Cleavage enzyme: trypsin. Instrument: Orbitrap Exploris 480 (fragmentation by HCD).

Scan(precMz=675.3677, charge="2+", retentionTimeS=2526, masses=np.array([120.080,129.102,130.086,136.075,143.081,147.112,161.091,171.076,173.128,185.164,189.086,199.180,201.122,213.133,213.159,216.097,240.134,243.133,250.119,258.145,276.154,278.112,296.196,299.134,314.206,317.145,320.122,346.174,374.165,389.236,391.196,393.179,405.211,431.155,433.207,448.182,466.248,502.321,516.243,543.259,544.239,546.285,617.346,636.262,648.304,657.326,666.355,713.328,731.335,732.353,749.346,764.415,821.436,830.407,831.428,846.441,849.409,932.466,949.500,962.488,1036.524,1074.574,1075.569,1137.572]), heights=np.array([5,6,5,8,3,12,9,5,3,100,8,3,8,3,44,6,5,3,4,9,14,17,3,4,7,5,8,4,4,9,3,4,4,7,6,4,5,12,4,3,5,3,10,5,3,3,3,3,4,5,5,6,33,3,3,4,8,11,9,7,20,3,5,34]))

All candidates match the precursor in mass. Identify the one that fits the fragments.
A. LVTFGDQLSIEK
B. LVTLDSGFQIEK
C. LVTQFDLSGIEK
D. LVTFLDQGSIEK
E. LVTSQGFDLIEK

Option E, LVTSQGFDLIEK.

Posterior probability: 99%
Matched peaks: 120.080 Imm-F; 129.102 y1-H2O; 130.086 y1-NH3; 147.112 y1; 161.091 internal TS-CO; 171.076 internal TS-H2O; 173.128 internal VT-CO; 185.164 a2; 189.086 internal TS; 201.122 internal VT; 213.159 b2; 216.097 internal SQ; 243.133 internal IE; 258.145 y2-H2O; 276.154 y2; 296.196 b3-H2O; 299.134 internal TSQ-H2O; 314.206 b3; 317.145 internal TSQ; 320.122 internal GFD; 374.165 internal TSQG; 389.236 y3; 433.207 internal GFDL; 448.182 internal QGFD; 466.248 y8-H2O 2+; 502.321 y4; 617.346 y5; 666.355 p-H2O 2+; 764.415 y6; 821.436 y7; 830.407 b8-H2O; 932.466 y8-NH3; 949.500 y8; 1036.524 y9; 1074.574 b10; 1137.572 y10